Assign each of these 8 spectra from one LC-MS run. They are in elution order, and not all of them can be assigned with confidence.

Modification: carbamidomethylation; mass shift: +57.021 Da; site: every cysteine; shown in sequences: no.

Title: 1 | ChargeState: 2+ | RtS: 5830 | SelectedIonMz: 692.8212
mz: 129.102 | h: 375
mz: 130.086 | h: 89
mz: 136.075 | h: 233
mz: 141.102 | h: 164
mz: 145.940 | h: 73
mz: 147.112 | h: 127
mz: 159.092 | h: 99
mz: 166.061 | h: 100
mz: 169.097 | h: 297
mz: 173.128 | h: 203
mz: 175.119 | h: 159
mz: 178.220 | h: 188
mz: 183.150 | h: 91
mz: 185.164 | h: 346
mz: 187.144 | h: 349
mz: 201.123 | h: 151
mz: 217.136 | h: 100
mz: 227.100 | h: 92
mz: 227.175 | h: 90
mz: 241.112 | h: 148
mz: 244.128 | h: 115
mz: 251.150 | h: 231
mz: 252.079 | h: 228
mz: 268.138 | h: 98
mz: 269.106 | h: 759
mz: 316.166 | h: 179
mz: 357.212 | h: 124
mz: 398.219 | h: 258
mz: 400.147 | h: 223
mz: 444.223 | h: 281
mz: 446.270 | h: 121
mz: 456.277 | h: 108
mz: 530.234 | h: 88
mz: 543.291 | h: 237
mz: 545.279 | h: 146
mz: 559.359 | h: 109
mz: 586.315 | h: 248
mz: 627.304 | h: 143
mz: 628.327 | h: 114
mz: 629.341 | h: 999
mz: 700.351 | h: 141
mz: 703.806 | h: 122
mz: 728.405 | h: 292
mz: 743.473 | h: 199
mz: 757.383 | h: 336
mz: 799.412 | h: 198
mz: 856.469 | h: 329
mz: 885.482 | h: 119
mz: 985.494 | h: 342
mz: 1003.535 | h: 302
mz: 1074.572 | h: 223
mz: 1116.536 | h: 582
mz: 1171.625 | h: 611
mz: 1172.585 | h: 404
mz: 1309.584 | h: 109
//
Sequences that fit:
- MHMWVEDVLD[-18.0106]K (high)
Assignments: y1 147.112; y2 244.128; y3 357.212; y4 456.277; y6 700.351; y7 799.412; y8 985.494; y9 1116.536; y10 2+ 627.304; b2 269.106; b3 400.147; y1-H2O 129.102; y1-NH3 130.086; y2-NH3 227.100; a2 241.112; immonium W 159.092

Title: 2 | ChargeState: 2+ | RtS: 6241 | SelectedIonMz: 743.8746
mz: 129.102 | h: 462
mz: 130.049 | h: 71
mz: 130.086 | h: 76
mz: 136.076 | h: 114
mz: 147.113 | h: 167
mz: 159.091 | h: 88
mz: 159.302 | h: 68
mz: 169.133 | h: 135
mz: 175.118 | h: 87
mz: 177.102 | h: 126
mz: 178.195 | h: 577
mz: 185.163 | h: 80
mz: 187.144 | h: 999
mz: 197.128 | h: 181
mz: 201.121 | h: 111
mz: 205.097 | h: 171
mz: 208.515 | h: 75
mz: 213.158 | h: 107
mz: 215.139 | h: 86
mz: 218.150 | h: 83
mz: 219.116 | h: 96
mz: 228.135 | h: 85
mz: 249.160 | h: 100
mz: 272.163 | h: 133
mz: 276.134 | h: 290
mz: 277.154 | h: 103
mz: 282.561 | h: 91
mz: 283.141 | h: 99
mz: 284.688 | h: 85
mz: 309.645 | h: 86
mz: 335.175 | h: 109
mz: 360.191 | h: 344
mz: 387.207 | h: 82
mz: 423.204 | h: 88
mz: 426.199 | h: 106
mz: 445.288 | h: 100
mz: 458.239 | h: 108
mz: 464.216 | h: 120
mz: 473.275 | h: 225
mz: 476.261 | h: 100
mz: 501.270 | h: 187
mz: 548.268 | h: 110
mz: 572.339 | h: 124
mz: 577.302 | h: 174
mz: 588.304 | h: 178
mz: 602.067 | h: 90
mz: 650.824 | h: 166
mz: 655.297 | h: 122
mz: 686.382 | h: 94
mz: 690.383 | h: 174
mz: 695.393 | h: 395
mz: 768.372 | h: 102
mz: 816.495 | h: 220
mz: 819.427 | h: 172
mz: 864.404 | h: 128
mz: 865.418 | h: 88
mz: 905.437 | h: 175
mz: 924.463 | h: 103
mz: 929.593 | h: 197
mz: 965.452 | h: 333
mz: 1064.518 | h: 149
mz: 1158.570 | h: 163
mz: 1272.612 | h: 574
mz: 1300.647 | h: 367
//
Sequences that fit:
- TLND[-18.0106]ELEIIEGMK (high)
Assignments: y1 147.113; y3 335.175; y4 464.216; y5 577.302; y6 690.383; y7 819.427; y10 1158.570; y11 1272.612; b2 215.139; b4 426.199; y1-H2O 129.102; y1-NH3 130.086; b2-H2O 197.128; a2 187.144

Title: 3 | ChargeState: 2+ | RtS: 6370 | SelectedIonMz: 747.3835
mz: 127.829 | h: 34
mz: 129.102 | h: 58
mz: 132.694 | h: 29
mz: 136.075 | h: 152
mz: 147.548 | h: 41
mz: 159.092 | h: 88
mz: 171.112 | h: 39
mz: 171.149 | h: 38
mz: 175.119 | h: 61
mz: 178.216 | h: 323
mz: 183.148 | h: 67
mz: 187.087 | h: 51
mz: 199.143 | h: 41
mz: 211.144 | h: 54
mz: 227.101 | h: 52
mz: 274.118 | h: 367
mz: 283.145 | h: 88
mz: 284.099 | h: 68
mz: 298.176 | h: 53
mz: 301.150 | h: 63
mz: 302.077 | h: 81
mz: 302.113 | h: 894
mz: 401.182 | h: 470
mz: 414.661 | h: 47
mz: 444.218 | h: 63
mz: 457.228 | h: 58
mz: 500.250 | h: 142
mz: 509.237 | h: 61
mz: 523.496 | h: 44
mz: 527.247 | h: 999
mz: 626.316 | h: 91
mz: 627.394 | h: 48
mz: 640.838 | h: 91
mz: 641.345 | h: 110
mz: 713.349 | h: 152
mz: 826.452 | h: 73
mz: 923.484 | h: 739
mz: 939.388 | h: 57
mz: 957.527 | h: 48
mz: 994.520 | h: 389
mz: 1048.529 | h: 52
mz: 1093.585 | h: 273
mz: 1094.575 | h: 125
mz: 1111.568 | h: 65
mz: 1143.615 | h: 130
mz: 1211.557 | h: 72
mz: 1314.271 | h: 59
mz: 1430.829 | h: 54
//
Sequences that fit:
- DWVVAPISVPEN[-17.0265]GK (moderate)
Assignments: y3 301.150; y5 527.247; y6 626.316; y7 713.349; y9 923.484; y10 994.520; y11 1093.585; b2 302.113; b3 401.182; b4 500.250; y1-H2O 129.102; y5-H2O 509.237; b2-H2O 284.099; a2 274.118; VA internal 171.112; VV-CO internal 171.149; PI-CO internal 183.148; VV internal 199.143; PI internal 211.144; PE internal 227.101; PIS internal 298.176; immonium W 159.092

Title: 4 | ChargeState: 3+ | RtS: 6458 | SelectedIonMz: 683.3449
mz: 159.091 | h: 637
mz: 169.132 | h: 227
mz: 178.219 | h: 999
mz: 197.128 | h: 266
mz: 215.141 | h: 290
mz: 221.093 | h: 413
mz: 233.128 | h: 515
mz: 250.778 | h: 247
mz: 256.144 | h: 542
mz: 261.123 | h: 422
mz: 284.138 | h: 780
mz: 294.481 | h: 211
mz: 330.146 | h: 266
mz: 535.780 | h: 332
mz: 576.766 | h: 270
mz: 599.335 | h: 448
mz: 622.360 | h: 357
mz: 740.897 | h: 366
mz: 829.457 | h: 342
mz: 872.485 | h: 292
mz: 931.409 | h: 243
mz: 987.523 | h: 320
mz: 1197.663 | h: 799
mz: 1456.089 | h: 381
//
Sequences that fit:
- YGSPYPWPLN[+0.9840]HILAYQK (high)
Assignments: y5 622.360; y7 872.485; y8 987.523; y10 1197.663; y10 2+ 599.335; y12 2+ 740.897; b2 221.093; immonium W 159.091

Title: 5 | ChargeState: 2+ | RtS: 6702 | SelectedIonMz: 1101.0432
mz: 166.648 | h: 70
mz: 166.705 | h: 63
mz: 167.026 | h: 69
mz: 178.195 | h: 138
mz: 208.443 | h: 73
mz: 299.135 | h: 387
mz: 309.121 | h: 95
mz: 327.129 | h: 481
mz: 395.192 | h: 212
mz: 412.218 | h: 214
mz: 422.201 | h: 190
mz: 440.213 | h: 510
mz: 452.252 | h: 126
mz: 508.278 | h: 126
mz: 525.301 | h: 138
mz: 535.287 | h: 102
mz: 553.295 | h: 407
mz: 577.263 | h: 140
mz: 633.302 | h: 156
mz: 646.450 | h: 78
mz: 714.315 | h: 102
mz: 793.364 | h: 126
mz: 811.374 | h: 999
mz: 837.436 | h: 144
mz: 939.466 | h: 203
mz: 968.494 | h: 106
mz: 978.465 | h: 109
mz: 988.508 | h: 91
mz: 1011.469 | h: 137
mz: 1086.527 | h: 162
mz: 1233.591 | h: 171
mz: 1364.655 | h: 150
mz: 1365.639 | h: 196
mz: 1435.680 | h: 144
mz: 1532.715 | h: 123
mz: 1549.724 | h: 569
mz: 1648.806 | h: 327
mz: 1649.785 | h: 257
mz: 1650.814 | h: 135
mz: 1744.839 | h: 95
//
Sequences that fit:
- TD[-18.0106]GALLVNAMFFKPHWDEK (moderate)
- T[-18.0106]DGALLVNAMFFKPHWDEK (very low)
The doubt is over which residue is modified.
Assignments for the first candidate: y4 577.263; y5 714.315; y6 811.374; y7 939.466; y8 1086.527; y9 1233.591; y10 1364.655; y11 1435.680; y12 1549.724; y13 1648.806; b4 327.129; b5 440.213; b6 553.295; b9 837.436; b10 968.494; y6-H2O 793.364; y12-NH3 1532.715; y14-NH3 1744.839; b4-H2O 309.121; b5-H2O 422.201; b6-H2O 535.287; a4 299.135; a5 412.218; a6 525.301

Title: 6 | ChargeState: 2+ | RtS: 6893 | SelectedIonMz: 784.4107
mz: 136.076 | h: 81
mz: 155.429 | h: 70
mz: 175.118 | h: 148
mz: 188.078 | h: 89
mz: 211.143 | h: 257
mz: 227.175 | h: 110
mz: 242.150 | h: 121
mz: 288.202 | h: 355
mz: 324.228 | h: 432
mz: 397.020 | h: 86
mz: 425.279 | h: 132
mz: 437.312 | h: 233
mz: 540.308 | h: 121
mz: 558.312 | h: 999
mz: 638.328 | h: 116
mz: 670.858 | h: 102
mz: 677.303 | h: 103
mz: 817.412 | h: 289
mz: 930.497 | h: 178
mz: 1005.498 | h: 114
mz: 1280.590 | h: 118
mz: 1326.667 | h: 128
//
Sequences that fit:
- LQTASHLSQQADLR (high)
Assignments: y1 175.118; y2 288.202; y7 817.412; y8 930.497; y12 1326.667; b2 242.150; b6 638.328

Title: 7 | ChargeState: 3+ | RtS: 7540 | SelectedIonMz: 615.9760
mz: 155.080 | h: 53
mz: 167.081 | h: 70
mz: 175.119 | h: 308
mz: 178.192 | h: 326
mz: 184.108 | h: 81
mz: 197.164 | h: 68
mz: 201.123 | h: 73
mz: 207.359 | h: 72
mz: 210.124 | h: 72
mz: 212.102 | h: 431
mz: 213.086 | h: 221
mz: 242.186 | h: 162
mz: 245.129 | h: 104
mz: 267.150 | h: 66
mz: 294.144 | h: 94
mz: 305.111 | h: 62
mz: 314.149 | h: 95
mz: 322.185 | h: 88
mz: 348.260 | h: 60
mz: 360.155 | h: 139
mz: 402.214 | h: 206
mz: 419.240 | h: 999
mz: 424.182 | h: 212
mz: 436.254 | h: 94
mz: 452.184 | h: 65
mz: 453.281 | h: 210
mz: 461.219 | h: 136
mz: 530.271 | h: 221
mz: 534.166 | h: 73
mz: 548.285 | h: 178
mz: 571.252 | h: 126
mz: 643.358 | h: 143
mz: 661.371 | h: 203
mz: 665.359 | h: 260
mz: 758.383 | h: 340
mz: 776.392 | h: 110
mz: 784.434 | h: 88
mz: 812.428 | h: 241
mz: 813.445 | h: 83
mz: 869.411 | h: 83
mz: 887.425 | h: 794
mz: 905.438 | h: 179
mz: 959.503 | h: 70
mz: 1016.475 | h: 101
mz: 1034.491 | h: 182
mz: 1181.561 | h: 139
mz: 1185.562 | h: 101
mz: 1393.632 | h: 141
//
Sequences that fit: no peptide assigned

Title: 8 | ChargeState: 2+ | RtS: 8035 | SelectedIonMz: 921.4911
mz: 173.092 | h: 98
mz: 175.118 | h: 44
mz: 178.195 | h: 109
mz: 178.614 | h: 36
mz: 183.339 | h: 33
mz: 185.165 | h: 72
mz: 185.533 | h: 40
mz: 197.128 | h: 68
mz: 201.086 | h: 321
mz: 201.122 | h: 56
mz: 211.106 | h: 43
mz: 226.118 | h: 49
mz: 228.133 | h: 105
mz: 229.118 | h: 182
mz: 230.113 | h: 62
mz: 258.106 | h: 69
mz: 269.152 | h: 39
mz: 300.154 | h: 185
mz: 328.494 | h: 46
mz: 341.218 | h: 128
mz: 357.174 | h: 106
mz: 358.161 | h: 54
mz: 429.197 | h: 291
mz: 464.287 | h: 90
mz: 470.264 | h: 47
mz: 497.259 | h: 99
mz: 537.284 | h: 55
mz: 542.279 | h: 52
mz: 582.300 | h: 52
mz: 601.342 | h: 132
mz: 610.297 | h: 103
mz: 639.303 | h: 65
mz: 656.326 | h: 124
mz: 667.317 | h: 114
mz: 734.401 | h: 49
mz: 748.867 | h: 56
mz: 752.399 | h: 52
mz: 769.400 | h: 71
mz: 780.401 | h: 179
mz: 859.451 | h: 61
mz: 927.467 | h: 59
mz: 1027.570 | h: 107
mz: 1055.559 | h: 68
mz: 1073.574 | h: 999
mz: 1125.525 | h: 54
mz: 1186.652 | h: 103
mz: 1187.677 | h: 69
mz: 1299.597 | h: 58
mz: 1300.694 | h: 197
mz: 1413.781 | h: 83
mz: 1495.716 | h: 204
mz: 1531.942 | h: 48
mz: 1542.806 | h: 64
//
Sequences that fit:
- AEVEINIPVT[+27.9949]FHGLFK (high)
Assignments: y4 464.287; y5 601.342; y9 1073.574; y9 2+ 537.284; y10 1186.652; y11 1300.694; y12 1413.781; y13 1542.806; b2 201.086; b3 300.154; b4 429.197; b5 542.279; b6 656.326; b7 769.400; y7-H2O 859.451; y9-H2O 1055.559; b6-NH3 639.303; a2 173.092; PV internal 197.128; EV-CO internal 201.122; EV-H2O internal 211.106; IN internal 228.133; EV internal 229.118; INI internal 341.218; EIN internal 357.174; EVE internal 358.161; PVT[+27.9949]FH internal 610.297; PVT[+27.9949]FHG internal 667.317

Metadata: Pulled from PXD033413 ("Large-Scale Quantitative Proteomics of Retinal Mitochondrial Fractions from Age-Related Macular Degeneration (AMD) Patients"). This one is from Homo sapiens. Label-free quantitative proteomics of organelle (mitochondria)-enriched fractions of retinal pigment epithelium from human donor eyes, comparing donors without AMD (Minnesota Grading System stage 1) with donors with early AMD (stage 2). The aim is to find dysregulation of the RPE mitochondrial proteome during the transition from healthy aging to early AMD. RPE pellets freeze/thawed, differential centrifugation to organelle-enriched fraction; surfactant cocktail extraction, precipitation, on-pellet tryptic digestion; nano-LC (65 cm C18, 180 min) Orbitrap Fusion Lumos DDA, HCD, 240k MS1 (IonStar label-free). Recorded for this sample: material: retinal pigment epithelium, organelle-enriched fraction; clinical group: early AMD (Minnesota Grading System stage 2). Proteolysis: trypsin. For these measurements the instrument was Orbitrap Fusion Lumos.